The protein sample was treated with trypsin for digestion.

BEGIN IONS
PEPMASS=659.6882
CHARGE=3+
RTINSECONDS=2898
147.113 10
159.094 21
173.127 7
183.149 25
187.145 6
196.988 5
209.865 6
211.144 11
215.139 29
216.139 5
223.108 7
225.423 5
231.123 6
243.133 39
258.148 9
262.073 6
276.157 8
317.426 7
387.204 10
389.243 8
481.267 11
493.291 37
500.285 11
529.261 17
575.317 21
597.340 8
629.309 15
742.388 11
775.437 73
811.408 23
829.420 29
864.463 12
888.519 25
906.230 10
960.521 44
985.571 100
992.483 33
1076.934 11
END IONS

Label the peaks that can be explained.
147.113	y1
276.157	y2
389.243	y3
575.317	y4
775.437	y6
888.519	y7
985.571	y8
493.291	y8++
629.309	b5
742.388	b6
829.420	b7
992.483	b8
258.148	y2-H2O
811.408	b7-H2O
183.149	internal PI-CO
211.144	internal PI
215.139	internal IE-CO
243.133	internal IE
387.204	internal SLW
500.285	internal ISLW
597.340	internal PISLW
159.094	immonium W

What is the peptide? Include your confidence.
KHSEFISYPISLWIEK
Match probability: 99%
Alternative assignments: none close

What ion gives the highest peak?
m/z 985.571: y8, the last 8 residues (PISLWIEK), charge 1+.

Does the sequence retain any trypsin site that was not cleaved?
1 skipped, after K1.